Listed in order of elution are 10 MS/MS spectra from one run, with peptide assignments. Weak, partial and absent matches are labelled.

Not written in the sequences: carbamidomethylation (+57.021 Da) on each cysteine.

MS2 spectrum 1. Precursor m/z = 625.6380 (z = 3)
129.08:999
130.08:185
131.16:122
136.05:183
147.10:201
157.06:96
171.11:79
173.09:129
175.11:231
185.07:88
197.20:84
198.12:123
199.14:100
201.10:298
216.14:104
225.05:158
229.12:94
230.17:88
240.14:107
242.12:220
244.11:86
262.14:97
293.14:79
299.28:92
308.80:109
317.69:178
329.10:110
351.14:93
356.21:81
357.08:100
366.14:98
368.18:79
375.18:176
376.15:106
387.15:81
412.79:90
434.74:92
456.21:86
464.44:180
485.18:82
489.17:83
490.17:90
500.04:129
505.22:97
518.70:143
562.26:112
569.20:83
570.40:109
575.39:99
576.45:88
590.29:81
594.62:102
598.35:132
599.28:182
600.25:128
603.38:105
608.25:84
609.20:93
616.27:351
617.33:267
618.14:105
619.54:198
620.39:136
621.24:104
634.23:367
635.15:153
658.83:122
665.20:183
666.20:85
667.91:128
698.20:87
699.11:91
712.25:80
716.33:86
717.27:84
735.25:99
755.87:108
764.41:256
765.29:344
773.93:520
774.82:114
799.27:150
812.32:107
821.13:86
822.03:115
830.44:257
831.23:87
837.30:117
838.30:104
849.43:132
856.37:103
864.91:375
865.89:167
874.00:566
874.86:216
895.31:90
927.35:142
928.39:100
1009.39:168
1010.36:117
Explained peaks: b2 2+ or y1-H2O 129.08 | y1 147.10 | b4 2+ 216.14 | a2 229.12 | y10 2+ or y5-NH3 505.22 | b16 2+ 764.41 | b18 2+ 864.91 | y18 2+ 874.00 | y10 1009.39 | y10 M+1 1010.36
Ranking:
1) KQSSSSSSSSSSIISSSNK (prob. 0.45)
2) another sequence or form (prob. 0.55)

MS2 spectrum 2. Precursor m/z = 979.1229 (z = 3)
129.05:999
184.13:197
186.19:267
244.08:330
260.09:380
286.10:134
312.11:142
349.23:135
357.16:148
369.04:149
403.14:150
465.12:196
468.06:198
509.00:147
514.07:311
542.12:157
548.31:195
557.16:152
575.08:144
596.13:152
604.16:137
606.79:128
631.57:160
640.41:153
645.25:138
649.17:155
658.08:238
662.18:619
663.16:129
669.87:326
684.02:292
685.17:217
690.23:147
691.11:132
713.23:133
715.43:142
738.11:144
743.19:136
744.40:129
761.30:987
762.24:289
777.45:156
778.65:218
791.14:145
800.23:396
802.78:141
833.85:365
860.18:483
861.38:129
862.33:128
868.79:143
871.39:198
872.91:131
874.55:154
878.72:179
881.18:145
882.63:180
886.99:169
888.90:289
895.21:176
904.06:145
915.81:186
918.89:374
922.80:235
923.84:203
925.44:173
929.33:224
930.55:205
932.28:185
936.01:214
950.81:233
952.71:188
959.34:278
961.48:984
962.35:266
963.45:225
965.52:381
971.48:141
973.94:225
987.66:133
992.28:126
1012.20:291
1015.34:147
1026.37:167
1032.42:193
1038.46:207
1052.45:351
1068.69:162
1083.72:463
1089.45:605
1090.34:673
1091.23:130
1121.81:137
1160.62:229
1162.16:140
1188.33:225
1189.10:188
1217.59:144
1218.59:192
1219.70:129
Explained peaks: y1-H2O 129.05 | y2 or b2 260.09 | b3 357.16 | y5 548.31 | b5-H2O 596.13 | y6-NH3 645.25 | y6 662.18 | y6 M+1 663.16 | y7 761.30 | y7 M+1 762.24 | b19 2+ 860.18 | y21 2+ 874.55 | y9 961.48 | y9 M+1 962.35 | y10 1032.42 | b24 2+ 1038.46 | y11 1089.45 | y12 1160.62 | b11 1188.33 | y13 1217.59
Ranking:
1) KMPPCATSADEAGSGGGSGGAGATVVNNSSLK (prob. 0.90)

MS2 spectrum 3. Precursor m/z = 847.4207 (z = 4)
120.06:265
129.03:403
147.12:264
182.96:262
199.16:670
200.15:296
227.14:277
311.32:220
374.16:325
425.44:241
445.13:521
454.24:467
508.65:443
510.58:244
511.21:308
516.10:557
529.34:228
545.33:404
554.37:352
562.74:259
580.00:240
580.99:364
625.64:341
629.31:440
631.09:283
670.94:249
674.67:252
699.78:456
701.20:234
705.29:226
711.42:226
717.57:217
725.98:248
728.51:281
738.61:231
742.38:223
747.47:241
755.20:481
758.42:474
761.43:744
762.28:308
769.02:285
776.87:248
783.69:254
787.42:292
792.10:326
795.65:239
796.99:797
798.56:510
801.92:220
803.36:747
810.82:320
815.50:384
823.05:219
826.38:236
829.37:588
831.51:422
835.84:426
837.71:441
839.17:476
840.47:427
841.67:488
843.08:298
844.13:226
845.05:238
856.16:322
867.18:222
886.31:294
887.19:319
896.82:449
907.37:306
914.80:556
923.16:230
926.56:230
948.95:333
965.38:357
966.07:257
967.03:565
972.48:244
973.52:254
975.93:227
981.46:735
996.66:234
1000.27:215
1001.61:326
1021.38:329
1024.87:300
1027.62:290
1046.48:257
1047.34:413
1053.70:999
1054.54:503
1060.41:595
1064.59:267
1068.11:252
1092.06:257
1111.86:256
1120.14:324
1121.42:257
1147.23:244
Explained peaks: a1 129.03 | y3 374.16 | y4 445.13 | b9 2+ 454.24 | y5 516.10 | b11 2+ 554.37 | y6 629.31 | b15 2+ 725.98 | y7 742.38 | b16 2+ 761.43 | b17 2+ 796.99 | y8 829.37 | b18 2+ 840.47 | parent-H2O 4+ 843.08 | y9 886.31 | b9 907.37 | y10 973.52 | y11 1060.41 | b23-H2O 2+ 1068.11
Ranking:
1) RGSSPHSVVLSAASNAASASNSNSSSSGSLLAAAQR (prob. 0.99)

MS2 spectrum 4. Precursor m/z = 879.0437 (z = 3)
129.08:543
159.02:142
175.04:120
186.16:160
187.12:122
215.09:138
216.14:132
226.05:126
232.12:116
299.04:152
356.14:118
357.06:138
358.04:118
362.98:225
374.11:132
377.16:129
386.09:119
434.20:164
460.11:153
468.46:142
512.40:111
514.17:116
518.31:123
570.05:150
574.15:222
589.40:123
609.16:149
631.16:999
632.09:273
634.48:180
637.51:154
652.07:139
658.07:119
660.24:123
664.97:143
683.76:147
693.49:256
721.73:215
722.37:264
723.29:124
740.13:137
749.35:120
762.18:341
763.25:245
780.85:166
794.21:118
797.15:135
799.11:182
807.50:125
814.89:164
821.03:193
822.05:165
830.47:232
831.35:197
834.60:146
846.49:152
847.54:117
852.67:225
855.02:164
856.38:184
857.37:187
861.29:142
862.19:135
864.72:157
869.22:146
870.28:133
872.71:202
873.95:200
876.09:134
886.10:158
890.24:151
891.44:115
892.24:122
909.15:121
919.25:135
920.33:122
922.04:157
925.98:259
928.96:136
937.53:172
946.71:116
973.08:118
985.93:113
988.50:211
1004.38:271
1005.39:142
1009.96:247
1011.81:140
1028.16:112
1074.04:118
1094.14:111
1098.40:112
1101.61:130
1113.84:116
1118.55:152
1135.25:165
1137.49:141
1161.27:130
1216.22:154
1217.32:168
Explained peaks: Imm-W 159.02 | y1 175.04 | y2 232.12 | y5-NH3 386.09 | y6 460.11 | y8 574.15 | y9 631.16 | y10 762.18 | b7-NH3 869.22 | y11 890.24 | b17 2+ 937.53 | y12 1004.38 | y12 M+1 1005.39
Ranking:
1) VFWHNDSSGADVGQMNQMGGGGGGGGR (prob. 0.99)

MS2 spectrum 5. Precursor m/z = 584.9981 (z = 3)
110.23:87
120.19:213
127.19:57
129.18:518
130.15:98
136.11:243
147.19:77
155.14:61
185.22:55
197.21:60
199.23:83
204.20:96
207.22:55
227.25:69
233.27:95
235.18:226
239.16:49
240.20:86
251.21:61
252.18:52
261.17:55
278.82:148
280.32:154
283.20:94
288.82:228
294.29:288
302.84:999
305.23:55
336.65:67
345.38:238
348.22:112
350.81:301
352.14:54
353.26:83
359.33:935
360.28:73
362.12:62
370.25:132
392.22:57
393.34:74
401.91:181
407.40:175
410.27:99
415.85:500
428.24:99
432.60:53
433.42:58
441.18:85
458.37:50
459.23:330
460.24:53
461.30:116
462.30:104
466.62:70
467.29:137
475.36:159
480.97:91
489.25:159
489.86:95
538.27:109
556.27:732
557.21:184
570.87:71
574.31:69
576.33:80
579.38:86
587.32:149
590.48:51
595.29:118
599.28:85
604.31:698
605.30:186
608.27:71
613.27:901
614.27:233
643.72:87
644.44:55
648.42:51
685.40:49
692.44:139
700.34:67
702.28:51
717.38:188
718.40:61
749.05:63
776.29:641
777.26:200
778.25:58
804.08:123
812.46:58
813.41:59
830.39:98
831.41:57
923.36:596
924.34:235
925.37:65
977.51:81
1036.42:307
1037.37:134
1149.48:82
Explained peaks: b2 2+ 129.18 | Imm-Y 136.11 | y1 147.19 | y2 204.20 | b2-H2O 239.16 | y6 2+ 278.82 | b5 2+ 302.84 | y3 305.23 | b3-H2O 352.14 | b6 2+ 359.33 | y4 362.12 | b3 370.25 | b7 2+ 415.85 | y5-H2O 441.18 | y5 459.23 | y5 M+1 460.24 | b4 467.29 | b8 2+ 489.25 | y6-H2O 538.27 | y6 556.27 | y6 M+1 557.21 | b9 2+ 570.87 | a5 576.33 | b5-NH3 587.32 | y7-H2O 595.29 | b10 2+ 599.28 | b5 604.31 | b5 M+1 605.30 | y7 613.27 | y7 M+1 614.27 | y12 2+ 643.72 | y13 2+ 692.44 | b6-NH3 700.34 | b6 717.38 | b6 M+1 718.40 | y14 2+ 749.05 | y8 776.29 | y8 M+1 777.26 | b15 2+ or y15-H2O 2+ 804.08 | b7-H2O 812.46 | b7 830.39 | b7 M+1 831.41 | y9 923.36 | y9 M+1 924.34 | b8 977.51 | y10 1036.42 | y10 M+1 1037.37 | y11 1149.48
Ranking:
1) KQLPHLLFYGPPGTGK (prob. 0.99)

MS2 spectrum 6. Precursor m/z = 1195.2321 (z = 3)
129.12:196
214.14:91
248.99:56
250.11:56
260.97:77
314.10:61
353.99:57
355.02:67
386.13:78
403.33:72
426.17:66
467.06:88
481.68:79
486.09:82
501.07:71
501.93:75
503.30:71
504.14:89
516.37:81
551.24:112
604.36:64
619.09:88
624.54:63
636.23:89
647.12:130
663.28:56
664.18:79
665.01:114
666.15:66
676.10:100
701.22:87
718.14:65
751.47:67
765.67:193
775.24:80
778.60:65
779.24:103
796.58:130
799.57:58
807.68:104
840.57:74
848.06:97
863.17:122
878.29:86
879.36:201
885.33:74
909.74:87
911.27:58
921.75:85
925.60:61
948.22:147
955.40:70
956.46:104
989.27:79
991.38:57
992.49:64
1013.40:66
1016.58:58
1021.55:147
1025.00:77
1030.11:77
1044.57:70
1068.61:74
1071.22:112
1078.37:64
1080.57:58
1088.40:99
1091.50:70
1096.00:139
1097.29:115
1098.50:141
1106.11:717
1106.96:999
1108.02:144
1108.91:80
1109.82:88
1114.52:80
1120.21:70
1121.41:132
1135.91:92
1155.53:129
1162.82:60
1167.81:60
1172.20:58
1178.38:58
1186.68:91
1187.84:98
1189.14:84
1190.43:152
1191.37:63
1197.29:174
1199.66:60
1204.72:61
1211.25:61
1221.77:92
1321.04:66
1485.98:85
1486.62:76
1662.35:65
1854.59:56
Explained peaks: y1-H2O 129.12 | b4 501.07 | y15 3+ 624.54 | b6 701.22 | y6 775.24 | y13 2+ 778.60 | b15 2+ 921.75 | b9 1098.50 | y27 3+ 1114.52 | b18 2+ 1135.91 | y24 2+ 1485.98
Ranking:
1) KNEELSFYSLPEFEEWKNDTANHHTYNIK (prob. 0.90)

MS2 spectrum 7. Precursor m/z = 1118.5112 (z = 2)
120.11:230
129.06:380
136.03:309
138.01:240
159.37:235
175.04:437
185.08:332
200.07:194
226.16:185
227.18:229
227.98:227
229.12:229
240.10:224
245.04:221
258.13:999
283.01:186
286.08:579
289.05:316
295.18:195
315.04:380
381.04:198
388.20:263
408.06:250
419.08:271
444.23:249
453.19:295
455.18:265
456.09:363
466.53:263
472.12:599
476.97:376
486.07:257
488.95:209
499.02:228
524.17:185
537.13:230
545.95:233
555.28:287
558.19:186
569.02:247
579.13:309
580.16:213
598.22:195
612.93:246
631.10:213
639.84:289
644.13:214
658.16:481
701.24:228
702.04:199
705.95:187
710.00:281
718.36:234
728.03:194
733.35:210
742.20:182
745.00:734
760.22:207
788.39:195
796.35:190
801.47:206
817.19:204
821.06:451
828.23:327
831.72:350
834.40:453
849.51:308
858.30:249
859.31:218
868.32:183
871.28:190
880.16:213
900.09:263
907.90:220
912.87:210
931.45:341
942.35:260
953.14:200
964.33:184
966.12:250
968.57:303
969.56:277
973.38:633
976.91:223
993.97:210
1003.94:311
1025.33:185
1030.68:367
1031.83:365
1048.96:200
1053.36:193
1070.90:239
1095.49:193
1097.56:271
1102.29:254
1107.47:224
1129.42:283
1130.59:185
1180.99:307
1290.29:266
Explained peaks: Imm-F 120.11 | y1 175.04 | a2 258.13 | b2 286.08 | y2 289.05 | y3 388.20 | a4 444.23 | b4 472.12 | y6 658.16 | a6 701.24 | b7 or y8 858.30 | y9 973.38 | y18 2+ 1025.33
Ranking:
1) WVADQEEEFEDSLGNVVNR (prob. 0.99)

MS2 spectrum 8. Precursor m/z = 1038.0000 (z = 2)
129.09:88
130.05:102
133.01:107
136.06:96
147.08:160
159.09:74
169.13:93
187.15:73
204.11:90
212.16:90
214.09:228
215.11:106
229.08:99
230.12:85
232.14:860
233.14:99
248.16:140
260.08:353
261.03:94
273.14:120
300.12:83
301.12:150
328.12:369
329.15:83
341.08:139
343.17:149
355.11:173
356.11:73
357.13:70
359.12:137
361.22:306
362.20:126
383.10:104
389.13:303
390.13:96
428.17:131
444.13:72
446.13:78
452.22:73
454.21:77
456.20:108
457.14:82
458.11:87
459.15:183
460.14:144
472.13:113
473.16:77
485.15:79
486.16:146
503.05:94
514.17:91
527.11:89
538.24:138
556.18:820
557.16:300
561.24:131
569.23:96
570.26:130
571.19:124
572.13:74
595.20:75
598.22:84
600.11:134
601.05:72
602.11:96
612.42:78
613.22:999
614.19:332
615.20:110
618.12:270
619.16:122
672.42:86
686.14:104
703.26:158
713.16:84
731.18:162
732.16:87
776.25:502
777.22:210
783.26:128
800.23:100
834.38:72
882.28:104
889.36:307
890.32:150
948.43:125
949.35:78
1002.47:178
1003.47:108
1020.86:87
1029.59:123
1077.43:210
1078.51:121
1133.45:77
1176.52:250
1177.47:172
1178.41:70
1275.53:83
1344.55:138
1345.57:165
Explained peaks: y1-H2O 129.09 | a1 133.01 | Imm-Y 136.06 | y1 147.08 | y2-NH3 187.15 | y2 204.11 | a2 232.14 | b2 260.08 | a3 361.22 | b3 389.13 | b3 M+1 390.13 | b4 446.13 | y5 459.15 | b5-H2O 485.15 | b5 503.05 | y6-H2O 538.24 | y6 556.18 | y6 M+1 557.16 | y7-H2O 595.20 | b6-H2O 600.11 | y7 613.22 | y7 M+1 614.19 | b6 618.12 | b6 M+1 619.16 | a7 703.26 | b7-H2O 713.16 | b7 731.18 | b7 M+1 732.16 | y8 776.25 | y8 M+1 777.22 | a8 800.23 | y9 889.36 | y9 M+1 890.32 | y10 1002.47 | y10 M+1 1003.47 | y11 1133.45 | y13 1344.55
Ranking:
1) CVEGGDLPNMLLYGPPGTGK (prob. 0.99)

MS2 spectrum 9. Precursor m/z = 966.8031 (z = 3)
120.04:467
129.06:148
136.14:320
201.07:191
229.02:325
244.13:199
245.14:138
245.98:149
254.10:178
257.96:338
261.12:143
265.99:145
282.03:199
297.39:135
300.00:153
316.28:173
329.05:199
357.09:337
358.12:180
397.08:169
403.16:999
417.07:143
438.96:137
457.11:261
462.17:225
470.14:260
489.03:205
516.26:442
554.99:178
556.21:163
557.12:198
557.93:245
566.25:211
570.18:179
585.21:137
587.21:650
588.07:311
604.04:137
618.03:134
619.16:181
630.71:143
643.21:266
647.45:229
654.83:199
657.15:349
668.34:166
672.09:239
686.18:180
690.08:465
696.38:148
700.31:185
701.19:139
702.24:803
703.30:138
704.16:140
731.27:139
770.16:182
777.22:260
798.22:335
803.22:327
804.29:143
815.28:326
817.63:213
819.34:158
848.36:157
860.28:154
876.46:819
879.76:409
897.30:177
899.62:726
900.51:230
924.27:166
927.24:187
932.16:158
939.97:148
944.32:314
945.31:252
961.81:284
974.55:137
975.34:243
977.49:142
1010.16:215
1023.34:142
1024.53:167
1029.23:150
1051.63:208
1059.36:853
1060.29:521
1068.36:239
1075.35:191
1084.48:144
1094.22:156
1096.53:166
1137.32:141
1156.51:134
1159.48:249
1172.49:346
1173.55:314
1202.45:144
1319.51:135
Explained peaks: Imm-F 120.04 | Imm-Y 136.14 | a2 201.07 | b2 229.02 | y3-NH3 329.05 | y4 403.16 | y5 516.26 | y6-NH3 570.18 | y6 587.21 | y6 M+1 588.07 | b5 619.16 | b6 690.08 | y7 702.24 | y7 M+1 703.30 | b7 803.22 | b7 M+1 804.29 | y8 815.28 | b8 860.28 | y9 944.32 | b9 1023.34 | y10 1059.36 | y10 M+1 1060.29 | b20 2+ 1156.51 | y11 1172.49 | y11 M+1 1173.55 | y12 1319.51
Ranking:
1) EVFDQAIGYSPCVLFIDEIDAIGGNR (prob. 0.99)

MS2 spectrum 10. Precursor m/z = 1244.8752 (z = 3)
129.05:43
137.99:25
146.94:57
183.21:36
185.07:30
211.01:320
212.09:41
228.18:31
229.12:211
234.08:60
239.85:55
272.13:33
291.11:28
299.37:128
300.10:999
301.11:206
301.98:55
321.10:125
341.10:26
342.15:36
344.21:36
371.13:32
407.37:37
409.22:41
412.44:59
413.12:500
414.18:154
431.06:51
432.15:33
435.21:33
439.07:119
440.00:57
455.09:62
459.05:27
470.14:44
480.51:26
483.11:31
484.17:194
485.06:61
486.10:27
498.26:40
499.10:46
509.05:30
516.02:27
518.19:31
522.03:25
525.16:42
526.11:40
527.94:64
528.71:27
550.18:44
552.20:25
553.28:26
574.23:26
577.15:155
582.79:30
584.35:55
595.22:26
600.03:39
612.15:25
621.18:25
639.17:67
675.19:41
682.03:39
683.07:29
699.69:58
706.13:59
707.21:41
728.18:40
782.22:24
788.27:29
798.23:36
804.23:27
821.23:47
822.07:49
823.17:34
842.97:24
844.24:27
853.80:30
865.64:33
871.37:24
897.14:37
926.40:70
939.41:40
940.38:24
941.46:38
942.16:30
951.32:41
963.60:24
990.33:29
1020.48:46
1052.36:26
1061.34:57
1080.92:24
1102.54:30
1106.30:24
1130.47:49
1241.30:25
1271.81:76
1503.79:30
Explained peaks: y1-H2O 129.05 | y1 146.94 | b2-H2O 211.01 | b2 229.12 | y2 234.08 | a3 272.13 | b3 300.10 | y3 321.10 | b4 413.12 | b4 M+1 414.18 | b5 484.17 | b5 M+1 485.06 | y5 577.15 | b7 728.18 | y7-NH3 804.23 | y7 821.23 | y9-H2O 1061.34
Ranking:
1) (ac)-SVALADEPLIDLEEDLEDGEIDDDEEDEQQSSK (prob. 0.90)

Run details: Organisms in this study: Drosophila melanogaster and Homo sapiens. Sample conditions: strain: S2. The sample was digested using trypsin. Analysis was carried out on Orbitrap Fusion. Fragment tolerance: 0.5 m/z.